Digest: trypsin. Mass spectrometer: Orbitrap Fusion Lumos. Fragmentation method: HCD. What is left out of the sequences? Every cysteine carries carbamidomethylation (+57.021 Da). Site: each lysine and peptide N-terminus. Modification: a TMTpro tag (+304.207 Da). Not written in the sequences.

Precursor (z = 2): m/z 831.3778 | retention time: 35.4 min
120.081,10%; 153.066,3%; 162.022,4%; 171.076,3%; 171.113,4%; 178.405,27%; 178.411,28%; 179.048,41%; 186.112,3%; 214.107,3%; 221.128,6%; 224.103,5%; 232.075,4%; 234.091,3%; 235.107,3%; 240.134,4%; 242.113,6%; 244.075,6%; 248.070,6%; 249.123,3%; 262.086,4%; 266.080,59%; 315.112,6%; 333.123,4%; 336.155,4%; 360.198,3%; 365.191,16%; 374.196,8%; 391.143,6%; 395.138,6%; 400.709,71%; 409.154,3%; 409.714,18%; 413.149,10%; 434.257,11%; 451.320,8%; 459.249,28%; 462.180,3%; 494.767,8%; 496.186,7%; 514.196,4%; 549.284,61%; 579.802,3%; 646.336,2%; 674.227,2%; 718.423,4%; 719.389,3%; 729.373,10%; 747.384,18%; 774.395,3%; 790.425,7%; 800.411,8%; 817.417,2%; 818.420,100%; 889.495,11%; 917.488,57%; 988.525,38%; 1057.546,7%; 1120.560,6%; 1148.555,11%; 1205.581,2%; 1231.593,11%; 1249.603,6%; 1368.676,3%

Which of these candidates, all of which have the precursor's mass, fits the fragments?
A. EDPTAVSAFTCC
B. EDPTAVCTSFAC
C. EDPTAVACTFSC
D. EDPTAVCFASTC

C.

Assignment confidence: 99%
Fragment matches: 179.048 [y1]; 266.080 [y2]; 413.149 [y3]; 514.196 [y4]; 674.227 [y5]; 434.257 [b1]; 549.284 [b2]; 646.336 [b3]; 747.384 [b4]; 818.420 [b5]; 917.488 [b6]; 988.525 [b7]; 1148.555 [b8]; 1249.603 [b9]; 248.070 [y2-H2O]; 395.138 [y3-H2O]; 496.186 [y4-H2O]; 729.373 [b4-H2O]; 800.411 [b5-H2O]; 1231.593 [b9-H2O]; 719.389 [a4]; 790.425 [a5]; 889.495 [a6]; 1120.560 [a8]; 171.113 [internal-AV]; 221.128 [internal-TF-CO]; 232.075 [internal-AC]; 234.091 [internal-CT-CO]; 235.107 [internal-FS]; 244.075 [internal-CT-H2O]; 249.123 [internal-TF]; 262.086 [internal-CT]; 315.112 [internal-ACT-H2O]; 333.123 [internal-ACT]; 336.155 [internal-TFS]; 391.143 [internal-CTF-H2O]; 409.154 [internal-CTF]; 120.081 [imm(F)]